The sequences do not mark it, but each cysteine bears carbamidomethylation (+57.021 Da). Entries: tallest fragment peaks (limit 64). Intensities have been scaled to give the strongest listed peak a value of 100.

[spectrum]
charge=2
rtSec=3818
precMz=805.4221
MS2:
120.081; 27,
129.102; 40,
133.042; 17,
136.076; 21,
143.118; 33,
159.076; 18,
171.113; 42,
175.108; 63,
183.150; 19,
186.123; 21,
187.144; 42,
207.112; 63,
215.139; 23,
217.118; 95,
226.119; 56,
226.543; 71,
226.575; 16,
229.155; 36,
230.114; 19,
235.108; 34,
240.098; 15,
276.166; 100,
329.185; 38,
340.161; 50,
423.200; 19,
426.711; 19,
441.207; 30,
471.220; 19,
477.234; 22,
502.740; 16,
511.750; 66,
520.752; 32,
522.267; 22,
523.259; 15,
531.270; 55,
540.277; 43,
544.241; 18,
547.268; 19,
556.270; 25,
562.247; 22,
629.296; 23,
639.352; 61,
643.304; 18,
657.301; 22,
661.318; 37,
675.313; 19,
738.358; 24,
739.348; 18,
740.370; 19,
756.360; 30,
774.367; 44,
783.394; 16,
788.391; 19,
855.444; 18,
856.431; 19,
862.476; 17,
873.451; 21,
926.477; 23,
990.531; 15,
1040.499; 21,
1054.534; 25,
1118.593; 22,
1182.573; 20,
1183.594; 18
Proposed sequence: TINVQQSVAAM(ox)IYR (prob. 0.90)
Molecular formula: C69H116N20O22S; Theoretical neutral mass: 1608.8294 Da; Precursor mass error: +0.2 ppm; Share of listed intensity explained: 13%; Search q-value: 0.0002; Protein: DAK2 domain-containing protein (CBS1_08250, A0ABX5QTW3); Position in protein: 402-415; Observed mass: 1608.830 Da; Order not fixed by the main ion series: T1-I2, S7-V8, A9-R14
Ions assigned: 187.144: a2, 329.185: b3, 1054.534: y9, 926.477: y8, 215.139: b2, 1118.593: y10-CH4SO, 136.076: Y immonium, 1182.573: y10, 740.370: y6, 862.476: y8-CH4SO, 990.531: y9-CH4SO

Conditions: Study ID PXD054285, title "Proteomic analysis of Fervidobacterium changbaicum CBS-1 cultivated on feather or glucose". Species: Fervidobacterium changbaicum. The sample: strain: CBS-1; genome: CP026721. Proteins were proteolysed with trypsin. Instrument | Orbitrap Exploris 480.